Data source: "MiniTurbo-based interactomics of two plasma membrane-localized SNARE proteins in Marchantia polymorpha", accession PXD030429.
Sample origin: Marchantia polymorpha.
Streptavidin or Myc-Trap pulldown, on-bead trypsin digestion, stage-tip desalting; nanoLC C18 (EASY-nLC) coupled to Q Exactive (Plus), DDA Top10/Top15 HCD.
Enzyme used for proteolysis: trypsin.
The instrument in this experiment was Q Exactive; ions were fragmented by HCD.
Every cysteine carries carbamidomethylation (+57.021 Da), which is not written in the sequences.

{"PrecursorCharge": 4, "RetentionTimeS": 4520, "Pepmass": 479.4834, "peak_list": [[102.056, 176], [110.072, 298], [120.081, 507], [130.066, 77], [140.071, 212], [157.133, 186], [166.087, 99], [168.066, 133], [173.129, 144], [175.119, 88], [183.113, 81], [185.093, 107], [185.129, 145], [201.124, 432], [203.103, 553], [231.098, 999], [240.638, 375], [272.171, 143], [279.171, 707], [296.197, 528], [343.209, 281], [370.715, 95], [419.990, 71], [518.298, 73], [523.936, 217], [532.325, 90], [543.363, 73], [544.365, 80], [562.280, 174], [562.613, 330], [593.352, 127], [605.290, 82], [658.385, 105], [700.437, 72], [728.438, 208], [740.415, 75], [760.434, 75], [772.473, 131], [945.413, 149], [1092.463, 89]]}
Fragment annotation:
- y1 +R, 175.119
- y2 +P, 272.171
- y3 +A, 343.209
- y4²⁺ +H, 240.638
- y5 +L, 593.352
- y6 +F, 740.415
- y6²⁺, 370.715
- y13³⁺, 523.936
- y14³⁺ +D, 562.280
- y15³⁺ +E, 605.290
- b2 +TE, 231.098
- a2, 203.103
- imm(E), 102.056
- imm(H), 110.072
- imm(F), 120.081
- y14³⁺ M+1, 562.613
Putative peptide: TEDGTREWAEFLHAPR, probability 99%
Modifications: none
Precursor mass error: +1.3 ppm
Intensity explained: 53%
Cleavages seen: 9 of 15
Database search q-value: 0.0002
Measured neutral mass: 1913.904 Da
Stretches of unproven order: G4-E10